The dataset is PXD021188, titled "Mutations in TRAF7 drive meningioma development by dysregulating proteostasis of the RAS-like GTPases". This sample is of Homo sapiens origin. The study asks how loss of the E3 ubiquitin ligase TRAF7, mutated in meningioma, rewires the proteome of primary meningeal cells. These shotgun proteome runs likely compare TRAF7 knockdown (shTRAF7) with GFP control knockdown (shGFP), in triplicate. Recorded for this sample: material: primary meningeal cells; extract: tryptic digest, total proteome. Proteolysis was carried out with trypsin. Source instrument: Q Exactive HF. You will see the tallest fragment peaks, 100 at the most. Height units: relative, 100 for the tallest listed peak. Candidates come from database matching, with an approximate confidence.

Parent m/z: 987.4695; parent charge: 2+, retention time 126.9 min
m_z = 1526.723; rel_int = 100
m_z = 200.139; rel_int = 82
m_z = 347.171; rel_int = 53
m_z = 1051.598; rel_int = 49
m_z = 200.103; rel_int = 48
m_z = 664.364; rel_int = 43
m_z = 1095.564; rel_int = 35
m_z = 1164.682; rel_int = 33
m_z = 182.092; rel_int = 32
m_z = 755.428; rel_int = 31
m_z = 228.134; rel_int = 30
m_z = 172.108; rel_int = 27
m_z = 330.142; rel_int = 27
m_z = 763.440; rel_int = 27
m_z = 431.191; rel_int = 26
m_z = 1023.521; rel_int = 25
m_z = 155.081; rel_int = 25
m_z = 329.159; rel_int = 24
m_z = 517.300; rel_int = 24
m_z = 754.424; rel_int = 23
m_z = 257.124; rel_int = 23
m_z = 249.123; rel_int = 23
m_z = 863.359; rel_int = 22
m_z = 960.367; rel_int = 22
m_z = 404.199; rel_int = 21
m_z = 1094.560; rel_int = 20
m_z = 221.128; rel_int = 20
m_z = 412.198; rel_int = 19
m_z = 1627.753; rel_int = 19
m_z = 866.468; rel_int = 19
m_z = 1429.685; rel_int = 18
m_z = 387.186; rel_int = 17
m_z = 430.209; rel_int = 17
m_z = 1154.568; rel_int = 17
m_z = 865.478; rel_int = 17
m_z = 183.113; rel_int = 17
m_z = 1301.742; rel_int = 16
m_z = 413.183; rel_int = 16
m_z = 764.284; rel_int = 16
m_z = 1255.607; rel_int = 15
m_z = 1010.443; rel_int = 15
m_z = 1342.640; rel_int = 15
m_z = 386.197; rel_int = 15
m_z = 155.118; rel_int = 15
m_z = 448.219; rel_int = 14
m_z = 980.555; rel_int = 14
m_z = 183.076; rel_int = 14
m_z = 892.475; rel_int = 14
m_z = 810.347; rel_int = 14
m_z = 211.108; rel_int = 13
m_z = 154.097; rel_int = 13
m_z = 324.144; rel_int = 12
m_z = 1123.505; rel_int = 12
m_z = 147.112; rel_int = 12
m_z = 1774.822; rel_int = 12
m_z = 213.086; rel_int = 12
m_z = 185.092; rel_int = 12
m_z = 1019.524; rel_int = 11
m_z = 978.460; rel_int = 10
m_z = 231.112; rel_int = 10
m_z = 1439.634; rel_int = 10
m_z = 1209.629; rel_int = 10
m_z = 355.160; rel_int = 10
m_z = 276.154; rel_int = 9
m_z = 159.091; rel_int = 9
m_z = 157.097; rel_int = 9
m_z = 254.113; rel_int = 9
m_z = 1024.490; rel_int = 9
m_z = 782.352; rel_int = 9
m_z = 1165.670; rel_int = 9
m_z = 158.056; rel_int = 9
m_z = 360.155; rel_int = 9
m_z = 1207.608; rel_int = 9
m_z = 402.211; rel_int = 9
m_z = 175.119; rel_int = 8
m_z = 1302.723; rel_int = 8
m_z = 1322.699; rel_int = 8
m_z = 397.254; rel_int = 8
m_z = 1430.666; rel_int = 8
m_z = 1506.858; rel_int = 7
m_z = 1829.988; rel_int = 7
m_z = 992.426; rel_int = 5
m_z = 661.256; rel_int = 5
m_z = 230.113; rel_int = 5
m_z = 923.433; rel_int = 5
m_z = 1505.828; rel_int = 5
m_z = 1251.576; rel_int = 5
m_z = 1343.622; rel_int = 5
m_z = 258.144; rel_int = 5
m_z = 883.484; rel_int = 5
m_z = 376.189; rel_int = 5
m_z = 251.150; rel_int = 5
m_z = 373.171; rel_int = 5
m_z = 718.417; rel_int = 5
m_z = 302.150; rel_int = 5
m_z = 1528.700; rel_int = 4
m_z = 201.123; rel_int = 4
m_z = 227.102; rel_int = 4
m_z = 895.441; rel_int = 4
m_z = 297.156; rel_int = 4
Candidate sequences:
* QAFTPSSTMMEVFLQEK | almost certain, 99%
Calculated mass: 1972.9274 Da
Explained intensity: 47%
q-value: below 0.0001
Taxon: Homo sapiens
Residues whose order the peaks leave open: L14-Q15
Ions assigned: y1 147.112, y2 276.154, y4 517.300, y5 664.364, y6 763.440, y7 892.475, y8 1023.521, y9 1154.568, y10 1255.607, y11 1342.640, y12 1429.685, y13 1526.723, y14 1627.753, y15 1774.822, y16^2+ 923.433, b2 200.103, b3 347.171, b4 448.219, y2-H2O 258.144, y3-H2O 386.197, y3-NH3 387.186, b2-H2O 182.092, b2-NH3 183.076, b3-H2O 329.159, b3-NH3 330.142, b4-H2O 430.209, b4-NH3 431.191, b13-H2O 1439.634, a2 172.108, precursor-H2O^2+ 978.460, int PS-CO 157.097, int PS 185.092, int FT-CO 221.128, int FT-H2O 231.112, int FT 249.123, int TPSS 373.171, int EVF 376.189